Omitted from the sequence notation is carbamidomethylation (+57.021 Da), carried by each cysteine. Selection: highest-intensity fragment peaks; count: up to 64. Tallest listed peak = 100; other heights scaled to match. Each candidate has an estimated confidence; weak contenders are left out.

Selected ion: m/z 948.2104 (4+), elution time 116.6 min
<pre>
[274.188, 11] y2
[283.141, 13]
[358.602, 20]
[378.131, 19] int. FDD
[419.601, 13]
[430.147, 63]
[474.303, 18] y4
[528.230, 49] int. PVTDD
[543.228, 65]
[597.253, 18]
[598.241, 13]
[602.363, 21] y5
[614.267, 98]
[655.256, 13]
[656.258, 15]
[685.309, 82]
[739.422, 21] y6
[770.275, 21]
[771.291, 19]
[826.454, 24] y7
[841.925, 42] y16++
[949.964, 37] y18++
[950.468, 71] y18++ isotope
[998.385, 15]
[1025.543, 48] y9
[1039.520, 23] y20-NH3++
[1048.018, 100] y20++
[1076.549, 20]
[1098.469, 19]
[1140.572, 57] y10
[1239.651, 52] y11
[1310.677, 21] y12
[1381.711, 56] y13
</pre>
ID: YKEDNIELAFDDLEPVTDDSVAAVDQASHQSLVR
ID confidence: highly likely, 90%
Formula: C163H253N43O61; Calculated monoisotopic mass: 3788.8017 Da; Error: +2.8 ppm; Intensity explained: 57%; Bonds covered: 13 of 33; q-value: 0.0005; Source protein: Unconventional myosin-XVIIIa (Myo18a, D3ZFD0); Protein positions: 835-868; Species: Rattus norvegicus; Observed mass: 3788.812 Da; Order taken from the database: Y1-E14, P15-V16, T17-D18, D19-V21, Q26-A27, S31-L32, V33-R34

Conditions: Sample from Rattus norvegicus. enzyme=trypsin. Note that the instrument was Q Exactive Plus.